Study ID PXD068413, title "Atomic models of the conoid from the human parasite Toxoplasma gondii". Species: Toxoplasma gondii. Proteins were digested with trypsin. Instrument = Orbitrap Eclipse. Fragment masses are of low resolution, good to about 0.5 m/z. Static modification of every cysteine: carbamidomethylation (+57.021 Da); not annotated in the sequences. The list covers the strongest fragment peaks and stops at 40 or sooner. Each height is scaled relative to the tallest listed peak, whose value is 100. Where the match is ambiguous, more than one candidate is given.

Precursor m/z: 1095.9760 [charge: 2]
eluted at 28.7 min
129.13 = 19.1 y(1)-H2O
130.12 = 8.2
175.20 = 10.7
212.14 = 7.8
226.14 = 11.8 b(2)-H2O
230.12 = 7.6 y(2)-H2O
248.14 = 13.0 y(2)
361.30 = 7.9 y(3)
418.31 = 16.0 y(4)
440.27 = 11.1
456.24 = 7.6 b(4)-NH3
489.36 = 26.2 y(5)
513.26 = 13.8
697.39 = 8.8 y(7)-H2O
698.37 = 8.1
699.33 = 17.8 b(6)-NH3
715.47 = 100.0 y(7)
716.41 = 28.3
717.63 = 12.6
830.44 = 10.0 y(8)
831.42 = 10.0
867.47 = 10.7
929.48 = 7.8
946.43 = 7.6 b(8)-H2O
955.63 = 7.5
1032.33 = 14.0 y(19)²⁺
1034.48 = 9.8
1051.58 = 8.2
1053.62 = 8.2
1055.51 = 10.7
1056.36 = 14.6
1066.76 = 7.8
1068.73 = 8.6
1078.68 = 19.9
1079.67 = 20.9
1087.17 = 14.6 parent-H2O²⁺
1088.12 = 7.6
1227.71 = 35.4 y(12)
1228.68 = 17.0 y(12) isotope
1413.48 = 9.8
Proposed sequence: QDDNKDM[Oxidation]TPNADDPEAGLTK
Certainty: high
Next best: none found
Chemical formula: C87H139N25O39S
Calculated mass: 2189.9383 Da
Mass error: -0.4 ppm
Intensity explained: 56%
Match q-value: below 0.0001
From protein: V-type proton ATPase subunit a (TGME49_232830, A0A125YQ93)
Residues: 182-201
Taxon: Toxoplasma gondii
Observed mass: 2189.937 Da
Order not fixed by the main ion series: D2-T8, P9-D12, P14-E15, T19-K20